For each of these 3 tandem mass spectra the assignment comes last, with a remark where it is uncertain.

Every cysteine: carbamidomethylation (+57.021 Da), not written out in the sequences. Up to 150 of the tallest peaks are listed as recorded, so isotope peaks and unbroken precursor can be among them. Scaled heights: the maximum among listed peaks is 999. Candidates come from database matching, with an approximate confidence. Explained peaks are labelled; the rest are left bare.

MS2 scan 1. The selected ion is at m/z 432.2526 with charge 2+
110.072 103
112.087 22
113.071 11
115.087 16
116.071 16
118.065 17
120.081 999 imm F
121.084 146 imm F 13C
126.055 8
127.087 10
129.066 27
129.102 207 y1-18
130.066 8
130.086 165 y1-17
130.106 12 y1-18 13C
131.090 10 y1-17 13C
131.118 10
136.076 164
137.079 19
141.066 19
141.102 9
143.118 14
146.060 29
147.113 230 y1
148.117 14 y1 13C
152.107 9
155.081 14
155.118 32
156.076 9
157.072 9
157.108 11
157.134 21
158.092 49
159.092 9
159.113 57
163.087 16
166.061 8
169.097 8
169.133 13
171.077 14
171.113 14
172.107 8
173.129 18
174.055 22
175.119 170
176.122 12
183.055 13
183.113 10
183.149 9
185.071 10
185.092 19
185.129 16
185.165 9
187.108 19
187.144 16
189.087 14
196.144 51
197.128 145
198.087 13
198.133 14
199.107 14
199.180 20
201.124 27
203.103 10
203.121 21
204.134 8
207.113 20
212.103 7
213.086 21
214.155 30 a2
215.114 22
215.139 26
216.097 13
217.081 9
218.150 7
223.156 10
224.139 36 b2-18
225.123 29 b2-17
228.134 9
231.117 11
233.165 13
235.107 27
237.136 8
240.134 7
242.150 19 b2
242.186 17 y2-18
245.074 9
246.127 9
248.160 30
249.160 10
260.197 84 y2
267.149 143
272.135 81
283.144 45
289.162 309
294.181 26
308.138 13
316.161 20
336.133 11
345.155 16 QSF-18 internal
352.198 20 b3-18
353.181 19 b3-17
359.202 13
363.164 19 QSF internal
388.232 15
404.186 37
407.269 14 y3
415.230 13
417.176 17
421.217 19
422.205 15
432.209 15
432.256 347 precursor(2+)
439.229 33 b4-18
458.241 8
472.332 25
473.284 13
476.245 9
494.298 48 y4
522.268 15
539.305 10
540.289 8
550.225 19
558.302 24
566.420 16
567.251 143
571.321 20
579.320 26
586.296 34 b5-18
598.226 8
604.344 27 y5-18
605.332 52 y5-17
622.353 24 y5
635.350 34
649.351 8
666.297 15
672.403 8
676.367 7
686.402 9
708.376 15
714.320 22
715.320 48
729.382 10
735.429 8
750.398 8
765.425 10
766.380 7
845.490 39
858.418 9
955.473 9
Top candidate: QLQSFIK
Match probability: 85%
Close rivals: something unlisted - 15%
Error: -0.7 ppm | Share of listed intensity explained: 46% | Backbone bonds with an ion: 5 of 6 | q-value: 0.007 | Order not fixed by the main ion series: Q1-L2

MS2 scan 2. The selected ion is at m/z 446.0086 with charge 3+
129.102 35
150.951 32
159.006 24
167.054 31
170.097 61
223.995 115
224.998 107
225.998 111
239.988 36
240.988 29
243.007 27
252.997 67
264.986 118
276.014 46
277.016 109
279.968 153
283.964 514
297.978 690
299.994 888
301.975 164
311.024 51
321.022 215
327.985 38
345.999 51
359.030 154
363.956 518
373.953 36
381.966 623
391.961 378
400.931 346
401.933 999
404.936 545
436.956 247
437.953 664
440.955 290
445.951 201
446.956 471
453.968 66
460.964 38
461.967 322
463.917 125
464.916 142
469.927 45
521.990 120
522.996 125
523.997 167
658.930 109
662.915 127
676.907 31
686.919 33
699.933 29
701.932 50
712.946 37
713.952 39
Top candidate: unassigned

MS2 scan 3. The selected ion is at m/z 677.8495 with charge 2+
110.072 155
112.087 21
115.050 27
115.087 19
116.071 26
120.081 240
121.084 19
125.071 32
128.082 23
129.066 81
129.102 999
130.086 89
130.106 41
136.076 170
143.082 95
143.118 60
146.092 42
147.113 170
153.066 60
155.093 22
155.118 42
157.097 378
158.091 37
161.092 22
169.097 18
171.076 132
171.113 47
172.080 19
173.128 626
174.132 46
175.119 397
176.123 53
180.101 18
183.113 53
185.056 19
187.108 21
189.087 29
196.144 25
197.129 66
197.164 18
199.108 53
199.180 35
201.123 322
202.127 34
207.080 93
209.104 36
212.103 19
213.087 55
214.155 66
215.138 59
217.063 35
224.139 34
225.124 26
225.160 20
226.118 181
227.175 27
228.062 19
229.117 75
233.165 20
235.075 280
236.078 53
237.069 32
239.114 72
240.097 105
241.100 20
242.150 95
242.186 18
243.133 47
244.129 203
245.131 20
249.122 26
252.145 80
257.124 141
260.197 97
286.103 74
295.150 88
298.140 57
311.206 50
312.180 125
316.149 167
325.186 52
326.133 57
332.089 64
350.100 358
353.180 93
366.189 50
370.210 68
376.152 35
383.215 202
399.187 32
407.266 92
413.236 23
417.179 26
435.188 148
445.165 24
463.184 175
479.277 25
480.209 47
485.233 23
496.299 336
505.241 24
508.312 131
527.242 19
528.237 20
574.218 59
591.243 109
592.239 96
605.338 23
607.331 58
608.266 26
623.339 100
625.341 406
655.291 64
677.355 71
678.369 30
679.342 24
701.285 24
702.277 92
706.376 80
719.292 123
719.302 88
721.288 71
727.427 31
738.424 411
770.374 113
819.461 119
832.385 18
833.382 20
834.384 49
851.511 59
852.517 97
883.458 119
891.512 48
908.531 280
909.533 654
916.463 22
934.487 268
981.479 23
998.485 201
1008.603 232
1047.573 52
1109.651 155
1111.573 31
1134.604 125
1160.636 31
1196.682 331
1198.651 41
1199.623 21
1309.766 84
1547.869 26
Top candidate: unassigned

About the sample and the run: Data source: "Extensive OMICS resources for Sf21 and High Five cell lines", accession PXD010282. Species in the dataset: Spodoptera frugiperda and Trichoplusia ni. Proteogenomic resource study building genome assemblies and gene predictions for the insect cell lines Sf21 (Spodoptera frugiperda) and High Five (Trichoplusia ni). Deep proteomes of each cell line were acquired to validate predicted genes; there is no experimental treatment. Digestion enzyme: trypsin. Note that fragments of known charge are reported as if singly charged.